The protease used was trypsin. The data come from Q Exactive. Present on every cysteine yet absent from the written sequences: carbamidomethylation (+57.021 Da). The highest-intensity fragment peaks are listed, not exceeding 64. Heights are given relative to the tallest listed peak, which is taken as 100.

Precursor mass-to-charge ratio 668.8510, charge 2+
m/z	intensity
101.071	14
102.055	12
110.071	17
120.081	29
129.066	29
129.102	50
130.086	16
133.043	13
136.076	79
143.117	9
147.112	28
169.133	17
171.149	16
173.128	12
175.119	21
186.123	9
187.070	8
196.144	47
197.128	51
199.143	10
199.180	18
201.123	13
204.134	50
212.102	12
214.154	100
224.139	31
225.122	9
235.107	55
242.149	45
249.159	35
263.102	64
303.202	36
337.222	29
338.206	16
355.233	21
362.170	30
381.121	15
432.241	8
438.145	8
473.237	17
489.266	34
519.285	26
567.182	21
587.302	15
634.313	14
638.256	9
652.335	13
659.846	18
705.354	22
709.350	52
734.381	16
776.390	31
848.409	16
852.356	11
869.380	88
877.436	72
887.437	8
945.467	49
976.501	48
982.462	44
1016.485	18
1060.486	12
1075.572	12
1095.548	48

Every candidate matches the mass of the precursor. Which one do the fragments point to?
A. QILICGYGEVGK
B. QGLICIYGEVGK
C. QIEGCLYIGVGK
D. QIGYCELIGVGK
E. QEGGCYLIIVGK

A
The b and y ions that match come to 12 for A, 6 for B, 5 for C, 5 for D and 3 for E.

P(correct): 99%
Ions assigned:
a1	101.071
imm E	102.055
y1-H2O	129.102
y1-NH3	130.086
imm C(cam)	133.043
imm Y	136.076
y1	147.112
y2-H2O	186.123
int(GE)	187.070
y2	204.134
a2	214.154
b2-H2O	224.139
b2-NH3	225.122
b2	242.149
y3	303.202
b3-H2O	337.222
b3-NH3	338.206
b3	355.233
int(CGY)	381.121
y4	432.241
int(CGYG)	438.145
y5	489.266
y6-H2O	634.313
y6	652.335
prec-H2O++	659.846
y7	709.350
y8-NH3	852.356
y8	869.380
b8-H2O	887.437
y9	982.462
b9-H2O	1016.485
y10	1095.548
Apparently also in the isolation window: YLDPNFFQHR (2+, m/z 668.82): y1 175.119, y4 587.302, y6 848.409, y7 945.467, y8 1060.486